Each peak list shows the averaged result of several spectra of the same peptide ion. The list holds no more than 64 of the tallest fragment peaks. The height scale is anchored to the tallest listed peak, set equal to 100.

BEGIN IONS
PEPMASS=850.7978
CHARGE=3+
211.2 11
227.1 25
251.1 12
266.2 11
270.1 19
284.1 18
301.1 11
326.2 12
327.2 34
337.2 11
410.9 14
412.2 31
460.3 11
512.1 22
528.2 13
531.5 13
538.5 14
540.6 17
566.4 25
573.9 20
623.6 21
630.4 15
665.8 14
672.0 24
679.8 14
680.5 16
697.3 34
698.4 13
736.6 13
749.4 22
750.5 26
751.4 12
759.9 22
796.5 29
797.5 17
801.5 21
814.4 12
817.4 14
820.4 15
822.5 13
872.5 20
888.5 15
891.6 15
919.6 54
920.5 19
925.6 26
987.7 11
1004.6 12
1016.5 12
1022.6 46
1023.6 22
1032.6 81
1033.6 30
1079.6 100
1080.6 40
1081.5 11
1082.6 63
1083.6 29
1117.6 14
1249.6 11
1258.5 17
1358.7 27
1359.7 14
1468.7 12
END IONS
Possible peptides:
1. SKNYHIAVL[+6.0201]PGDGIGPEVMTQAL[+6.0201]K - almost certain
Modified residues: a heavy SILAC label on L9 and a heavy SILAC label on L23; Calculated mass: 2549.3715 Da; Bond coverage: 13 of 23; Taxon: Escherichia coli
Assignments: 266.2 y2; 337.2 y3; 566.4 y5; 697.3 y6; 796.5 y7; 925.6 y8; 1022.6 y9; 1079.6 y10; 1249.6 y12; 759.9 y15^2+; 630.4 b5; 814.4 b7; 1032.6 b9; 1358.7 b13; 679.8 b13^2+; 736.6 b14^2+; 1004.6 y9-18 or a9; 698.4 y6 13C; 797.5 y7 13C; 1023.6 y9 13C; 1033.6 b9 13C; 1080.6 y10 13C; 1359.7 b13 13C

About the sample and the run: organism=Escherichia coli. MS/MS fragmentation: HCD. Low-resolution MS/MS; allow 0.5 m/z on fragment masses.